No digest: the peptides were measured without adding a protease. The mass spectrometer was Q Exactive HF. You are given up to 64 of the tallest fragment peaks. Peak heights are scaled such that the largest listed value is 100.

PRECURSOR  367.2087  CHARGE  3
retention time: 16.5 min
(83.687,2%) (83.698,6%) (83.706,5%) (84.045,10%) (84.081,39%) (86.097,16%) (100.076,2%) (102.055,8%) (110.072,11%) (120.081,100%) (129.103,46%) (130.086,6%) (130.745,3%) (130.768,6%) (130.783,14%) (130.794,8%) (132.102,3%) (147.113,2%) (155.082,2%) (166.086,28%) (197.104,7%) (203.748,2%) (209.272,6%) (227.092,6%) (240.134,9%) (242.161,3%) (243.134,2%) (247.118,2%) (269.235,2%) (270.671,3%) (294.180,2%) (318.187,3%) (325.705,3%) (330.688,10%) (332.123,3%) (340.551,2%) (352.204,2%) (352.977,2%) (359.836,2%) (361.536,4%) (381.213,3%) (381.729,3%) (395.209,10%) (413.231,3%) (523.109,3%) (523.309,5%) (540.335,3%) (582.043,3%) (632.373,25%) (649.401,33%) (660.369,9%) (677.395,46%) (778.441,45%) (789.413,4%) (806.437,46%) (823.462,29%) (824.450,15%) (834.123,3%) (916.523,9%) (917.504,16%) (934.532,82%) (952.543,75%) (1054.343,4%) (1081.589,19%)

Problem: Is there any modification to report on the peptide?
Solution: No, none to report.

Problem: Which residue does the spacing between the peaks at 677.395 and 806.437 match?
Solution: The match is glutamate (E): gap 129.042, residue mass 129.043.

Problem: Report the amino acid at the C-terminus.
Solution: Phenylalanine [F].

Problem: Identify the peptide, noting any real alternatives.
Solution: GRLRGHEKF
Probability: 99%

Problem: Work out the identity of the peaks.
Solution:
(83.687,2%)[n/a] (83.698,6%)[n/a] (83.706,5%)[n/a] (84.045,10%)[imm(E-18)] (84.081,39%)[imm(K-17)] (86.097,16%)[imm(L/I)] (100.076,2%)[n/a] (102.055,8%)[imm(E)] (110.072,11%)[imm(H)] (120.081,100%)[imm(F)] (129.103,46%)[n/a] (130.086,6%)[n/a] (130.745,3%)[n/a] (130.768,6%)[n/a] (130.783,14%)[n/a] (130.794,8%)[n/a] (132.102,3%)[n/a] (147.113,2%)[n/a] (155.082,2%)[n/a] (166.086,28%)[y1] (197.104,7%)[b2-17] (203.748,2%)[n/a] (209.272,6%)[n/a] (227.092,6%)[n/a] (240.134,9%)[n/a] (242.161,3%)[b4^2] (243.134,2%)[n/a] (247.118,2%)[n/a] (269.235,2%)[n/a] (270.671,3%)[b5^2] (294.180,2%)[y2] (318.187,3%)[n/a] (325.705,3%)[n/a] (330.688,10%)[b6-17^2] (332.123,3%)[n/a] (340.551,2%)[n/a] (352.204,2%)[n/a] (352.977,2%)[n/a] (359.836,2%)[n/a] (361.536,4%)[precursor-17^3] (381.213,3%)[n/a] (381.729,3%)[n/a] (395.209,10%)[b7-17^2] (413.231,3%)[n/a] (523.109,3%)[n/a] (523.309,5%)[b5-17] (540.335,3%)[b5] (582.043,3%)[n/a] (632.373,25%)[n/a] (649.401,33%)[a6] (660.369,9%)[b6-17] (677.395,46%)[b6] (778.441,45%)[a7] (789.413,4%)[b7-17] (806.437,46%)[b7] (823.462,29%)[n/a] (824.450,15%)[n/a] (834.123,3%)[n/a] (916.523,9%)[b8-18] (917.504,16%)[b8-17] (934.532,82%)[b8] (952.543,75%)[n/a] (1054.343,4%)[n/a] (1081.589,19%)[n/a]

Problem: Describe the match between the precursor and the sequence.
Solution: From the calculated m/z, 367.2088, an error of -0.4 ppm follows.

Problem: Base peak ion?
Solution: At m/z 120.081: imm(F), corresponding to the immonium ion of phenylalanine.

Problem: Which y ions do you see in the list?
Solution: y1 and y2.